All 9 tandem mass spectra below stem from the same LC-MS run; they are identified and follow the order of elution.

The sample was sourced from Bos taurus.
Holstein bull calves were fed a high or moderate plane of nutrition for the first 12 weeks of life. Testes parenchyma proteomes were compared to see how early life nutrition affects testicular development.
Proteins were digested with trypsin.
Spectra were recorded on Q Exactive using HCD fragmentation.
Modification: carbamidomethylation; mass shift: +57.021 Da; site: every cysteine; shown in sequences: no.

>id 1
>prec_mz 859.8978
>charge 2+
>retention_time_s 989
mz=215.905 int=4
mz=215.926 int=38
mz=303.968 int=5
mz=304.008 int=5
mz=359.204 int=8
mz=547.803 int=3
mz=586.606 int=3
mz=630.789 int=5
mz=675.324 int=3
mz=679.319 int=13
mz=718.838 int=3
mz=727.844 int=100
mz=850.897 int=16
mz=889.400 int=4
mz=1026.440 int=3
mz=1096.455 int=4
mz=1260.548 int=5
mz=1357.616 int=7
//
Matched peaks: {"727.844": "y13++", "850.897": "p-H2O++", "679.319": "y12++", "359.204": "y3", "1357.616": "y12", "1260.548": "y11", "630.789": "y11++", "889.400": "y8", "718.838": "y13-H2O++", "675.324": "b6-H2O", "1026.440": "y9"}
ID: YTPPPHHSGQEEPRS (good)
Modified residues: none
Formula: C74H107N23O25
Precursor neutral mass: 1717.781 Da
Order taken from the database: Y1-T2, P5-H6, S8-E12, P13-S15

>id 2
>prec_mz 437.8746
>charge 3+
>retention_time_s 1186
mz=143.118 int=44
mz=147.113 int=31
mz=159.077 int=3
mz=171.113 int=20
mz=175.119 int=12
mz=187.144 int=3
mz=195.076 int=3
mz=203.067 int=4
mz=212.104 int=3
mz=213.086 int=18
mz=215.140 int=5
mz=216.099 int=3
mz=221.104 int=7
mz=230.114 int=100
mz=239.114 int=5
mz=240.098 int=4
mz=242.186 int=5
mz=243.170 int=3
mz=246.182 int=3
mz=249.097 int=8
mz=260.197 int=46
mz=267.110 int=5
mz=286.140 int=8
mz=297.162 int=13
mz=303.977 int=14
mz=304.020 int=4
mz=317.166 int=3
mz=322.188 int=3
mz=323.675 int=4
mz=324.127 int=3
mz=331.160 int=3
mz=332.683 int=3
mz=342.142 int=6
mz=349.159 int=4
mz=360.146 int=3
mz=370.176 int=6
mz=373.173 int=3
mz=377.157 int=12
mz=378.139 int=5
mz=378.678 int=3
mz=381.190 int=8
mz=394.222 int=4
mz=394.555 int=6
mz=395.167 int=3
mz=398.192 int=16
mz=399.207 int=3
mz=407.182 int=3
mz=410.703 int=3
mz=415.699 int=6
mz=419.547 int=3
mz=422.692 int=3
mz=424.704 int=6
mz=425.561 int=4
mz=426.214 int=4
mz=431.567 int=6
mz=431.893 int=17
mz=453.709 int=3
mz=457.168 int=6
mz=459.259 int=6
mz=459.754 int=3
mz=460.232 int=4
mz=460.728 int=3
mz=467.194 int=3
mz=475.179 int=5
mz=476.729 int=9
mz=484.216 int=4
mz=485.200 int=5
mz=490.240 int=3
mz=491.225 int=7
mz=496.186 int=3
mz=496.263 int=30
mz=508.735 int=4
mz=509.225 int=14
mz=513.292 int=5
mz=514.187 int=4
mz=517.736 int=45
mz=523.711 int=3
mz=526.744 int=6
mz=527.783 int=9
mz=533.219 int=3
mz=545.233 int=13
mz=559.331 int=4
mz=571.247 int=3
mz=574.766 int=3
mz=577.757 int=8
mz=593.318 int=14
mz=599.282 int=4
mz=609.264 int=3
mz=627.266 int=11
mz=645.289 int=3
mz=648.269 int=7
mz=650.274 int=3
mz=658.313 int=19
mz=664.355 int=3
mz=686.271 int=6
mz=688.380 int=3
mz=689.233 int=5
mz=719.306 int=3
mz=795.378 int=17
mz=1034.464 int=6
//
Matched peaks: {"517.736": "y11-NH3++", "496.263": "y4", "593.318": "y5", "297.162": "y5++", "175.119": "y1", "381.190": "y7-H2O++", "648.269": "b7", "1034.464": "y11-NH3", "323.675": "y6-H2O++", "719.306": "b8", "664.355": "y6", "399.207": "y3", "574.766": "y12++", "332.683": "y6++"}
ID: YPGSGADAPPSHR (firm)
Modified residues: none
Formula: C56H82N18O19
Precursor neutral mass: 1310.602 Da
Order taken from the database: P2-D7, S11-H12

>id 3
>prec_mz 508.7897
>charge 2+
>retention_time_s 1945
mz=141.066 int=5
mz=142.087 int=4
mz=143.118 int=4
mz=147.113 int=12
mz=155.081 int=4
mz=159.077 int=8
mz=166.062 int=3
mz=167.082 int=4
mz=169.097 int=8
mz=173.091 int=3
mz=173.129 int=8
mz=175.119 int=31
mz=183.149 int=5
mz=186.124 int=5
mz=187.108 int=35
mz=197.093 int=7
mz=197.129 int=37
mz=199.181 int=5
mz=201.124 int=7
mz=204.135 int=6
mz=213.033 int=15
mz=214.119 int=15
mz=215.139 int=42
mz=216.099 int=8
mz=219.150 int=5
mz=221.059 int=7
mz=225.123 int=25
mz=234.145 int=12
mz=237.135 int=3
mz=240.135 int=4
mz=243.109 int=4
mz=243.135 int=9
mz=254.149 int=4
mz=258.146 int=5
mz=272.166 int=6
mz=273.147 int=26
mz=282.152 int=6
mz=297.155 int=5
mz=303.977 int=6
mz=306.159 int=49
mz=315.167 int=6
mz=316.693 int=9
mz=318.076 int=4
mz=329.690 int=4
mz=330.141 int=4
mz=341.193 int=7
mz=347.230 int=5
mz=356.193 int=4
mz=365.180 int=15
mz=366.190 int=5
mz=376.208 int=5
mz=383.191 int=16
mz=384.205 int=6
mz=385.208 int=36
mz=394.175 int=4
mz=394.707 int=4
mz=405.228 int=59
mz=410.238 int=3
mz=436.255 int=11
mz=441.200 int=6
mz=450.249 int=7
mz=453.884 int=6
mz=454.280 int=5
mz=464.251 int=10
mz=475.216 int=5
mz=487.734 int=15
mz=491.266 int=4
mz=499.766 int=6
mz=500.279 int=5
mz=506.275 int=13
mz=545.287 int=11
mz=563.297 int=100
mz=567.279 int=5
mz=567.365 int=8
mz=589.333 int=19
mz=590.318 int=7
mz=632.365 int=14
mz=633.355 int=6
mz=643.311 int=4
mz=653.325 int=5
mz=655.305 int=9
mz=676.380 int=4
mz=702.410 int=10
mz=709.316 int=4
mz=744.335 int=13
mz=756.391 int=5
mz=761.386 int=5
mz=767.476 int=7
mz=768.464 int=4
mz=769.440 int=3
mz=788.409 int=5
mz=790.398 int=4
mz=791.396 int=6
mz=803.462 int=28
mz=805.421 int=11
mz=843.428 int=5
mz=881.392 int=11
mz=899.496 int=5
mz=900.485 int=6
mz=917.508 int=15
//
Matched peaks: {"803.462": "y7", "589.333": "y5", "214.119": "b2", "917.508": "y8", "234.145": "y2", "147.113": "y1", "702.410": "y6", "197.093": "b2-NH3", "450.249": "y8-H2O++", "900.485": "y8-NH3", "315.167": "b3", "186.124": "a2", "899.496": "y8-H2O", "297.155": "b3-H2O", "347.230": "y3", "653.325": "b6-NH3", "500.279": "p-NH3++", "410.238": "b4-H2O"}
ID: VNTLNQLSK (firm)
Modified residues: none
Formula: C43H77N13O15
Precursor neutral mass: 1015.565 Da
Order taken from the database: N5-Q6

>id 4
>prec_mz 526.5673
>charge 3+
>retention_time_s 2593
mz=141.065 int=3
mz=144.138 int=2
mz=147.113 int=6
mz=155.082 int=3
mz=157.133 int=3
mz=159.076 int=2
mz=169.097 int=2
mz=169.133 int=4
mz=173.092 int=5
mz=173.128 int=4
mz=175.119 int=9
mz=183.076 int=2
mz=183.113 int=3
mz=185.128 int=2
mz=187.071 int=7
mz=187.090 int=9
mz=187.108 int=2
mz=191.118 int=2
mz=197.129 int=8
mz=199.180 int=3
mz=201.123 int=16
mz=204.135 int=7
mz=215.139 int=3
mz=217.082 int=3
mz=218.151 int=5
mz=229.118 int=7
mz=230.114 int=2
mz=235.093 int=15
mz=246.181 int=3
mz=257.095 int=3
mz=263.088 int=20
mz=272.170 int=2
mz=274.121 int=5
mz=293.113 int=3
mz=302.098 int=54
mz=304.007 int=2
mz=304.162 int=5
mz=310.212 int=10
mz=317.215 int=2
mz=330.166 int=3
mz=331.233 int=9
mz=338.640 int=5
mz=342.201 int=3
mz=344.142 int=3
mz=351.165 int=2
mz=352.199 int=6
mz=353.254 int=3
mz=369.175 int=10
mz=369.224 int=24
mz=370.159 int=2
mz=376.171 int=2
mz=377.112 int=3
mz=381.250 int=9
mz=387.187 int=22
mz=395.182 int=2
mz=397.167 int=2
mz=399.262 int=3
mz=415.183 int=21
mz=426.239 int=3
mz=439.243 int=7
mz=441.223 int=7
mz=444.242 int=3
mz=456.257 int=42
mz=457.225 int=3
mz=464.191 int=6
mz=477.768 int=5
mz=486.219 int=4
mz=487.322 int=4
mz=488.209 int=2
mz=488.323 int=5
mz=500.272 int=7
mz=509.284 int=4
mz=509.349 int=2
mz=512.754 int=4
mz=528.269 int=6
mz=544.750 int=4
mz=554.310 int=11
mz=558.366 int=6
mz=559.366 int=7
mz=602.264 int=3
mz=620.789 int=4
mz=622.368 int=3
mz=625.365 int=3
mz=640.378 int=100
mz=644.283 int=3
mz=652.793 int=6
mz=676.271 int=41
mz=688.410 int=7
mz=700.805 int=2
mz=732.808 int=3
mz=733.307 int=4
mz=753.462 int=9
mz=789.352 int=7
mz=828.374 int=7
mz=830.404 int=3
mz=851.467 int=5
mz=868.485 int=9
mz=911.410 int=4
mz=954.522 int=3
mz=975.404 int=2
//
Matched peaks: {"554.310": "y4", "175.119": "y1", "828.374": "y6", "441.223": "y3", "652.793": "y10++", "304.162": "y2", "274.121": "b2", "544.750": "y8++", "512.754": "y8-CH4SO++", "911.410": "y7-CH4SO", "620.789": "y10-CH4SO++", "733.307": "y11++ iso1", "732.808": "y11++", "644.283": "y10-NH3++", "602.264": "y9++", "488.209": "y7++", "700.805": "y11-CH4SO++", "975.404": "y7"}
ID: LCTDLM(+15.99)NCLHER (good)
Modified residues: oxidation on M6
Formula: C62H104N20O22S3
Precursor neutral mass: 1576.680 Da
Order taken from the database: N7-C8

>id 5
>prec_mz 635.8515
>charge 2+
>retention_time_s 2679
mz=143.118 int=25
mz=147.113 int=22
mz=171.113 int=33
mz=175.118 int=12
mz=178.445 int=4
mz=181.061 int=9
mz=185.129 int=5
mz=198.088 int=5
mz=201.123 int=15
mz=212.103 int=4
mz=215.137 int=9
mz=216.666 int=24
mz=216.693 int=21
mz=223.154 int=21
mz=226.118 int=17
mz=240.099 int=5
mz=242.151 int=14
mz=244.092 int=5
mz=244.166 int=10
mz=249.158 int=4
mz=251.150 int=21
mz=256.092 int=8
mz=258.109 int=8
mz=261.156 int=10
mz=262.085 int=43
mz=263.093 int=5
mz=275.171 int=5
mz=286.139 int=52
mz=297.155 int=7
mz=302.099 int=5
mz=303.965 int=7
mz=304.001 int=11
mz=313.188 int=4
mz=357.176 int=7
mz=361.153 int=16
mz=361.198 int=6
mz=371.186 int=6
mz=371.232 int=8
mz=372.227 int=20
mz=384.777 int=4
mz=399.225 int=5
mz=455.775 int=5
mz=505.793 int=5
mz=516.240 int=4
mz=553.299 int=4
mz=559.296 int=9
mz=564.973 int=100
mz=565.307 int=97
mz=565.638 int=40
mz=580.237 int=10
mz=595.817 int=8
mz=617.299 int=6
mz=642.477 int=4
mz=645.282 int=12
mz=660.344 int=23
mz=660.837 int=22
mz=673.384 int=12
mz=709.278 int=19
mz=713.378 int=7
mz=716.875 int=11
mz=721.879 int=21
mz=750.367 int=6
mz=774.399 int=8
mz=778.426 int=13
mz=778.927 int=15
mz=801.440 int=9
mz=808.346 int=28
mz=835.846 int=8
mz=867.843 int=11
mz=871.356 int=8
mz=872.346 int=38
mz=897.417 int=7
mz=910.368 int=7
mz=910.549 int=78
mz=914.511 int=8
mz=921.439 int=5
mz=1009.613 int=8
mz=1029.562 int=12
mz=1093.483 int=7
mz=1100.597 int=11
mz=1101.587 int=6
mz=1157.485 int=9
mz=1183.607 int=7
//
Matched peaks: {"171.113": "b2", "143.118": "a2", "147.113": "y1", "372.227": "y3", "242.151": "b3", "1029.562": "y9", "673.384": "y6", "1100.597": "y10", "801.440": "y7", "357.176": "b4", "275.171": "y2"}
ID: VAADLQLSTPQK (good)
Modified residues: none
Formula: C55H95N15O19
Precursor neutral mass: 1269.688 Da
Order taken from the database: V1-A2, L7-T9
Probably co-isolated: LGDLYEEEM(+15.99)R [z=2] - y1 175.118, b3 286.139, b4 399.225, y4 580.237, y5 709.278, y6 872.346, y9 1157.485

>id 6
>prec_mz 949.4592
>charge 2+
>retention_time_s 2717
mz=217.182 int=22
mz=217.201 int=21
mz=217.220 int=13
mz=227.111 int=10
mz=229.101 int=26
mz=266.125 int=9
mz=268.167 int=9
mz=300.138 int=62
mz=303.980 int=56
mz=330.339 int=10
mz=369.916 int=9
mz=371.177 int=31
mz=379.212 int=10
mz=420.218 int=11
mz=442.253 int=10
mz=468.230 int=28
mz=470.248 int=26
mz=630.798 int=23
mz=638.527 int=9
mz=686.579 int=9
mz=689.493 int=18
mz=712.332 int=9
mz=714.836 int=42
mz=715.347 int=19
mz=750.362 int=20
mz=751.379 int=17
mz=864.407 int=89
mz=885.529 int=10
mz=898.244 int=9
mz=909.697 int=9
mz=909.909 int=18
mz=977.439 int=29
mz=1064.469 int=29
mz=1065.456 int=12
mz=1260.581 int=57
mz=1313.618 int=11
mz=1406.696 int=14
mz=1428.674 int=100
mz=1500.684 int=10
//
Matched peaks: {"1428.674": "y15", "864.407": "y18++", "300.138": "int PMA", "1260.581": "y13", "714.836": "y15++", "371.177": "int MAPA", "977.439": "y10", "1064.469": "y11", "468.230": "int PMAPA", "229.101": "int PM", "470.248": "b5", "630.798": "y13++", "750.362": "y16++", "420.218": "y4", "1313.618": "y14-H2O", "442.253": "a5", "268.167": "b3"}
ID: AVPMAPAPVSPGSSNDSSAR (good)
Modified residues: none
Formula: C78H128N24O29S
Precursor neutral mass: 1896.904 Da
Order taken from the database: A1-V2, P6-A7, P8-V9, P11-D16, S17-R20

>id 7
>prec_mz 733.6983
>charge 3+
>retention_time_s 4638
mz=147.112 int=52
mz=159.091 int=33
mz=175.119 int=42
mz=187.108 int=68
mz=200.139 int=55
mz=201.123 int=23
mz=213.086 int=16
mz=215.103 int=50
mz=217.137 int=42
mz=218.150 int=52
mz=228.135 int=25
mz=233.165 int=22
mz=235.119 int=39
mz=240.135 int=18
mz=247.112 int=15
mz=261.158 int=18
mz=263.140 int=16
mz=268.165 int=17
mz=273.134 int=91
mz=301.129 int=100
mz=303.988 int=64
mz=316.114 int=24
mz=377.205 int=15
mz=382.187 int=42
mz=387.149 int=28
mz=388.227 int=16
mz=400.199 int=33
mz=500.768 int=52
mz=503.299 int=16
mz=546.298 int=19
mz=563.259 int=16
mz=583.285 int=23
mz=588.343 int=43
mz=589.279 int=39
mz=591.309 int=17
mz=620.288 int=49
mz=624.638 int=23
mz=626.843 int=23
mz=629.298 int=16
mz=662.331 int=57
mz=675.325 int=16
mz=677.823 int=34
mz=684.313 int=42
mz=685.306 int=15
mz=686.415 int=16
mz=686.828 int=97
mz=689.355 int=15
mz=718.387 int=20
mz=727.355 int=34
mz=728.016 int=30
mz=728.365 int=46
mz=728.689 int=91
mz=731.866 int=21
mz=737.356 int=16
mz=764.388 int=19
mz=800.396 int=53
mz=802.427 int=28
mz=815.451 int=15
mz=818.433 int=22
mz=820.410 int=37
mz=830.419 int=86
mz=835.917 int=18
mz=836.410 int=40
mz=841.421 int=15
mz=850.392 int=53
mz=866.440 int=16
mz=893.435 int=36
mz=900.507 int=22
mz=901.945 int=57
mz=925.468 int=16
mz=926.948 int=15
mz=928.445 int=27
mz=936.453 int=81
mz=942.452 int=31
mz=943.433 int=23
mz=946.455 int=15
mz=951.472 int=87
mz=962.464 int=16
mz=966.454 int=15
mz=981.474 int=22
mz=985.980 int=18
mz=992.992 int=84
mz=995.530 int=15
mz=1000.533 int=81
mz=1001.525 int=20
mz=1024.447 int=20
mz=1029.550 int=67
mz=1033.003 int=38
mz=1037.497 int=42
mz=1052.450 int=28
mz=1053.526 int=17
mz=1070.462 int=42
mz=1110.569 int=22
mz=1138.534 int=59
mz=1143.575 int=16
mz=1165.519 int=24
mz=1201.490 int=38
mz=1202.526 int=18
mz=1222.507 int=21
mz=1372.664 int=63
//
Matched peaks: {"992.992": "y16++", "936.453": "y15++", "187.108": "a2", "662.331": "y16+++", "800.396": "y12++", "215.103": "b2", "175.119": "y1", "728.016": "p-NH3+++", "624.638": "y15+++", "731.866": "y11++", "835.917": "y13++", "737.356": "b7", "675.325": "y10++"}
ID: DVLSNAHIQNELEREFER (good)
Modified residues: none
Formula: C93H147N29O33
Precursor neutral mass: 2198.073 Da
Order taken from the database: D1-V2, S4-N5, Q9-E17
Probably co-isolated: HYVYGPIPHTFEEEWVAK [z=3] - y1 147.112, y2 218.150, b2 301.129, b3 400.199, y4 503.299, b4 563.259, b7 830.419, y8 1037.497, y9 1138.534

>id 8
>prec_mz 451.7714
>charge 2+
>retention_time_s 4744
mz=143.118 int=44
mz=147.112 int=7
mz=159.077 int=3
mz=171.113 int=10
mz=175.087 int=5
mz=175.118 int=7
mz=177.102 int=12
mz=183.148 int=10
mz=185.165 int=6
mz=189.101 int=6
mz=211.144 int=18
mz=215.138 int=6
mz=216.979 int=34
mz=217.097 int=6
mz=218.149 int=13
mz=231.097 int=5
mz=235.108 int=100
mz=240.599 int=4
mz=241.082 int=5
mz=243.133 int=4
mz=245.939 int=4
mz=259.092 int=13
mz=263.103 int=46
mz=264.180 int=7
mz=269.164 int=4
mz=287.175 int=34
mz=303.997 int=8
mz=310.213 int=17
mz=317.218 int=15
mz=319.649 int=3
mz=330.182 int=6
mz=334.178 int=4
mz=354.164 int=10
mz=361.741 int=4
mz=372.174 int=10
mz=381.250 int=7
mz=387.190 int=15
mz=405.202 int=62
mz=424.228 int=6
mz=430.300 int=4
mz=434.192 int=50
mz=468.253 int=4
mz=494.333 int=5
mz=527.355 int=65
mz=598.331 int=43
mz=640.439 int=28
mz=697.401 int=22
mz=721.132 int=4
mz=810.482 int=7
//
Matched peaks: {"235.108": "a2", "527.355": "y5", "263.103": "b2", "640.439": "y6", "310.213": "int PLV", "317.218": "y3", "218.149": "y2", "381.250": "int PLVA", "264.180": "y5++", "147.112": "y1", "430.300": "y4"}
ID: DFLPLVAK (firm)
Modified residues: none
Formula: C44H71N9O11
Precursor neutral mass: 901.528 Da
Order taken from the database: D1-F2

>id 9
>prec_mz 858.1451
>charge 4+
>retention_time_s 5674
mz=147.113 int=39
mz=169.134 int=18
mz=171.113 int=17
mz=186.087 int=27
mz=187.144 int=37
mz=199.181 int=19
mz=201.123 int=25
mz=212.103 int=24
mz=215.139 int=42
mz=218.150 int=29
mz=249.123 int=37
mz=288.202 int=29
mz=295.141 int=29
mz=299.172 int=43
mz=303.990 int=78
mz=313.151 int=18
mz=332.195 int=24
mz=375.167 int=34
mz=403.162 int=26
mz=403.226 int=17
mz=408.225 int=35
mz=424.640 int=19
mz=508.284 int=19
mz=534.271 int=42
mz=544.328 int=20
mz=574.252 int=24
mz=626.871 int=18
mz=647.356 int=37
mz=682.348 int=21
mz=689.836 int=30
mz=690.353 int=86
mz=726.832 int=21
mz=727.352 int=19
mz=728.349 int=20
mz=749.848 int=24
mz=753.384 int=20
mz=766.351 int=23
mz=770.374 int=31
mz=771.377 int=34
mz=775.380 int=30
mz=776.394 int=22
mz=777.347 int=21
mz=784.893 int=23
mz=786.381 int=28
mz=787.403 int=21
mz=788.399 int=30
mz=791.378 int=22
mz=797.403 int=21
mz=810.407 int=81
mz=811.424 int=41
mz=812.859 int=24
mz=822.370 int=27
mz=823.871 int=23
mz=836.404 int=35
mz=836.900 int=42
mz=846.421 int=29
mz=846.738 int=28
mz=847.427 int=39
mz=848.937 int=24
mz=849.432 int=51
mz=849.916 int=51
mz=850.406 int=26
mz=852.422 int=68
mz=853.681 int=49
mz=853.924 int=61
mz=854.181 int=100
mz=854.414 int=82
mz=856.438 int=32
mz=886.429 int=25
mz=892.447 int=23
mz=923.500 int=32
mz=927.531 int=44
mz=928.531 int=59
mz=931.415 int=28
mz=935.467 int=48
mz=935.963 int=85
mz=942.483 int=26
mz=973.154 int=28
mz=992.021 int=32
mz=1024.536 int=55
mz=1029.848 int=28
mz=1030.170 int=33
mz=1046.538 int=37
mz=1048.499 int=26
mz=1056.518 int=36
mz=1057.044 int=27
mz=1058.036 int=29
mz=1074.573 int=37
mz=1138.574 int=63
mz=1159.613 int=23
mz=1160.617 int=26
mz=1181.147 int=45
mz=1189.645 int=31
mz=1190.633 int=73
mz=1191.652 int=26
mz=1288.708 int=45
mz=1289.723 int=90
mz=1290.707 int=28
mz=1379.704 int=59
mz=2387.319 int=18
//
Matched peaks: {"690.353": "y13++", "810.407": "y7", "1138.574": "y10", "1379.704": "y13", "534.271": "y5", "147.113": "y1", "249.123": "a2", "647.356": "y6", "923.500": "y8", "770.374": "y14++", "403.162": "b4-H2O", "812.859": "b16-H2O++", "332.195": "y3", "777.347": "b15-H2O++", "403.226": "y4"}
ID: EFGSPDGVCLHSVDAAFTCPGSSQLYIMAGQK (good)
Modified residues: only the fixed ones
Formula: C148H225N39O49S3
Precursor neutral mass: 3428.551 Da
Order taken from the database: E1-T18, P20-S22, S23-Q24, G30-Q31